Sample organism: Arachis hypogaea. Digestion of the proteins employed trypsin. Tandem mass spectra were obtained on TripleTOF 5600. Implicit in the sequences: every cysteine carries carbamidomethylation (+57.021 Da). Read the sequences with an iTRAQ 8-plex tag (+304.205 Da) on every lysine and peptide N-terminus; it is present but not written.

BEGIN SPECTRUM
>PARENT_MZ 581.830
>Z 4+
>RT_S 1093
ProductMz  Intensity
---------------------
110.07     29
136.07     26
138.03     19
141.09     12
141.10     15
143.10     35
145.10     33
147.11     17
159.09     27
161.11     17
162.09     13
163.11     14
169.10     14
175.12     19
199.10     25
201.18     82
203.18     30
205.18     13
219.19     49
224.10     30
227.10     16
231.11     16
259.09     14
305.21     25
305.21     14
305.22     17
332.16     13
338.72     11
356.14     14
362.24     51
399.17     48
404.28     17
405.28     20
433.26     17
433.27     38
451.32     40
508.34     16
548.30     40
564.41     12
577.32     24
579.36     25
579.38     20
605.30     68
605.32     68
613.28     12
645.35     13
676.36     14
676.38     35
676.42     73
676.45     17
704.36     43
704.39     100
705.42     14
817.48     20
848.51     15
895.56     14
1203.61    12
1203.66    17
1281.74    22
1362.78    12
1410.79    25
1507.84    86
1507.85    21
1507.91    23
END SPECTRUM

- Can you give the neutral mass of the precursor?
  2323.291 Da. Working: subtract the proton mass 1.00728 from the m/z, then multiply by 4.

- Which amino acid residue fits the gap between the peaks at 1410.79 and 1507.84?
  Subtraction gives 97.05, which matches the residue mass of proline (P) (97.05).

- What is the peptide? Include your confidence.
  GAN(+0.98)GVIPEETRPAYLK
Confidence: firm, 99%

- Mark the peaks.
  136.07  imm(Y)
332.16  internal PAY
362.24  b1
405.28  a2
433.27  b2
451.32  y1
548.30  b3
564.41  y2
577.32  prec-H2O^4+
605.32  b4
704.39  b5
817.48  b6
895.56  y5
1281.74  y8
1410.79  y9
1507.84  y10